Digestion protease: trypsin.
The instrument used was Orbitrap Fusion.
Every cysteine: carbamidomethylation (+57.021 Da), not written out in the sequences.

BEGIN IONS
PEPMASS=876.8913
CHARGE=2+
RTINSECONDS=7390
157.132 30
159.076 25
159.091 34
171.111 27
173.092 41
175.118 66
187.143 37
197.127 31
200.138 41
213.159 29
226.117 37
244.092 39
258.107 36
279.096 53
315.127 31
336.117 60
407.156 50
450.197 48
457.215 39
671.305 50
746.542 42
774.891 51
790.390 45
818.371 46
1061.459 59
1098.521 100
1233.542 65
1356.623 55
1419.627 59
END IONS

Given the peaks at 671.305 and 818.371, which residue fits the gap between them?
The gap equals 147.066 and corresponds to phenylalanine (F), which has a residue mass of 147.068.

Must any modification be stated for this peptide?
Yep: oxidation on M13.

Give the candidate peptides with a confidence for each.
IGYDAATNEFVDM[+15.9949]YK - 0.99

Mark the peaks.
y10 (1233.542); int GYD (336.117); y8 (1061.459); y12 (1419.627); y5 (671.305); int GYDA (407.156); y6 (818.371); y3 (457.215); int DAA (258.107); b2 (171.111)

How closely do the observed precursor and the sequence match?
Theoretical m/z 876.8929; mass error -1.8 ppm.

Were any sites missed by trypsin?
No, none.